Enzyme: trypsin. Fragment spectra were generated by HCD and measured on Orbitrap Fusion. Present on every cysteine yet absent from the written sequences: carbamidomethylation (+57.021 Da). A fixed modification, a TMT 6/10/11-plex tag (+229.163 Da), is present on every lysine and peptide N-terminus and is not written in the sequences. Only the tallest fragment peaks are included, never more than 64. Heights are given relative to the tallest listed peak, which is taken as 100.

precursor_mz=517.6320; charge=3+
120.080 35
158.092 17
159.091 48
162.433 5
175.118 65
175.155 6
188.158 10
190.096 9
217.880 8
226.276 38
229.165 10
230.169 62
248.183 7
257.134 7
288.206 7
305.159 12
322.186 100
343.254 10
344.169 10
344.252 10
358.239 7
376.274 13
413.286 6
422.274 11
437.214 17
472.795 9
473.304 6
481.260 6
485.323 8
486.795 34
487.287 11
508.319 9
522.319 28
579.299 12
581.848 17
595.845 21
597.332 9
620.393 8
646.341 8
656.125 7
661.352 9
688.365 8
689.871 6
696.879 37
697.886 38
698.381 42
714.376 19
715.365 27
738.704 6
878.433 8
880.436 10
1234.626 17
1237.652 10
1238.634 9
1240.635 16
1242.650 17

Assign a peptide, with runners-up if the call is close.
QKQEAFWR - 0.99

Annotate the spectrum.
* 175.118 = y1
* 230.169 = whole tag
* 159.091 = imm W
* 120.080 = imm F
* 486.795 = b4 2+
* 522.319 = b5 2+
* 595.845 = b6 2+
* 158.092 = y1-NH3
* 579.299 = y4
* 422.274 = b3 2+
* 344.169 = y2-NH3
* 597.332 = y7 2+

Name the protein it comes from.
Arginine/serine-rich protein PNISR (PNISR, Q8TF01), residues 421 to 428.

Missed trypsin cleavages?
1, C-terminal to K2.

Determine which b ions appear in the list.
b3, b4, b5 and b6.